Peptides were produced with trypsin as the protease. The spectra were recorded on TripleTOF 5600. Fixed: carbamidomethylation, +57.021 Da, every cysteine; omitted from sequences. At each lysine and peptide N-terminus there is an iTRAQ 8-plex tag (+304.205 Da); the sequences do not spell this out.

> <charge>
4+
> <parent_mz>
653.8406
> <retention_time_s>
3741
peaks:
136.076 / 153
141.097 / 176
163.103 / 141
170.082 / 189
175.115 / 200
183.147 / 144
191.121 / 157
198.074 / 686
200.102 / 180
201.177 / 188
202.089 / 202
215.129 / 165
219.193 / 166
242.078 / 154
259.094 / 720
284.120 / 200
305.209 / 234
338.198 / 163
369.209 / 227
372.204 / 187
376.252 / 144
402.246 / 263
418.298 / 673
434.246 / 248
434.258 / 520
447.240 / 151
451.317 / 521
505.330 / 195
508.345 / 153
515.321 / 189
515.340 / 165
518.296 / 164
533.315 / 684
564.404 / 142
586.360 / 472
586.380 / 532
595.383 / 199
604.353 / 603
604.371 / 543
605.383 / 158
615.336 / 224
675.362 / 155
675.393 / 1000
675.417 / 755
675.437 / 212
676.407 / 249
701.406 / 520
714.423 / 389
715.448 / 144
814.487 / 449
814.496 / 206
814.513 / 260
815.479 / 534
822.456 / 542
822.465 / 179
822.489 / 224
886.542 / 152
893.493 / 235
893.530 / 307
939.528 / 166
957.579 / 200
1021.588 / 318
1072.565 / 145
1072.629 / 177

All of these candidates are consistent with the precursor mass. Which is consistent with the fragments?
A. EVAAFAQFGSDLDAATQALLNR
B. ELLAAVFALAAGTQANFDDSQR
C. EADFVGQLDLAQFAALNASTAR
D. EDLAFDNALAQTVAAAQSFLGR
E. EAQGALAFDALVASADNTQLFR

Answer: A, EVAAFAQFGSDLDAATQALLNR.

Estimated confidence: 0.99
Annotation: 175.115 y1; 305.209 tag ion; 402.246 y3; 434.258 b1; 505.330 a2; 515.321 y4; 533.315 b2; 586.360 y5; 604.353 b3; 675.393 b4; 714.423 y6; 815.479 y7; 822.465 b5; 893.493 b6; 939.528 y9-H2O; 1072.565 y10